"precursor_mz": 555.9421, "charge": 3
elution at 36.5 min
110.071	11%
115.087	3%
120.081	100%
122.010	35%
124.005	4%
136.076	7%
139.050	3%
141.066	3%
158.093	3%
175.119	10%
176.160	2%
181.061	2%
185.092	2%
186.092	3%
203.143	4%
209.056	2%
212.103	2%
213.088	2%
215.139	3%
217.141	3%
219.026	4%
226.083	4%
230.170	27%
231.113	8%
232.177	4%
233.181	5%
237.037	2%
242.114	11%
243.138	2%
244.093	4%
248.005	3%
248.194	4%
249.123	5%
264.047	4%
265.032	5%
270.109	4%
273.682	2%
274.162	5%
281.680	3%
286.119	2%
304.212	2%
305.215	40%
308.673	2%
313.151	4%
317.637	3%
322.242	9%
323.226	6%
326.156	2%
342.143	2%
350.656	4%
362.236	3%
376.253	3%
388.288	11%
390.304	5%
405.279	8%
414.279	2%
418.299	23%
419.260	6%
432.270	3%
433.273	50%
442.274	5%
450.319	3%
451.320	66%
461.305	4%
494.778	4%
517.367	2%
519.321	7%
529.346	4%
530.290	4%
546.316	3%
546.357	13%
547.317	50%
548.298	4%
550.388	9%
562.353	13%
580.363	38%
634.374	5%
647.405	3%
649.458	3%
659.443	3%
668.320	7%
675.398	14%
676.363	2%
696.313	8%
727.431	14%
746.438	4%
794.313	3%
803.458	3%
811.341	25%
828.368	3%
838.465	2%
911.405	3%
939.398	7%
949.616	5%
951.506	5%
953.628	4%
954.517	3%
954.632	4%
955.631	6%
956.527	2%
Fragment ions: y1 = 451.320, y2 = 580.363, y3 = 727.431, b1 = 433.273, b2 = 547.317, b3 = 696.313, b4 = 811.341, b5 = 939.398, y2-H2O = 562.353, y2-H2O(2+) = 281.680, y4-NH3 = 838.465, b2-NH3 = 530.290, b4-NH3 = 794.313, a1 = 405.279, a2 = 519.321, a3 = 668.320, a5 = 911.405, internal C[+45.9877]D-CO = 237.037, internal DQ = 244.093, internal NC[+45.9877] = 264.047, internal C[+45.9877]D = 265.032, F immonium = 120.081, cleaved tag = 305.215
Candidates:
- [+304.2071]-QNC[+45.9877]DQFEK[+304.2071], secure, 99%
PTMs: a TMTpro tag on the N-terminus, methylthio (MMTS) blocking on C3 and a TMTpro tag on K8
Molecular formula: C58[13C]14H114N14[15N]4O22S2
Theoretical neutral mass: 1664.8148 Da
Intensity explained: 53%
Protein: Albumin (ALB, P02769)
Residues: 413-420
Organism: Bos taurus
Measured neutral mass: 1664.804 Da

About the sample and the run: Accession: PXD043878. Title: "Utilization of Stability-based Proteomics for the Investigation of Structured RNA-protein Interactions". The sample is from Homo sapiens. Sample details: strain: LNCaP; material: nuclear lysate. Enzyme: trypsin. Instrument and fragmentation method: Orbitrap Exploris 480, HCD.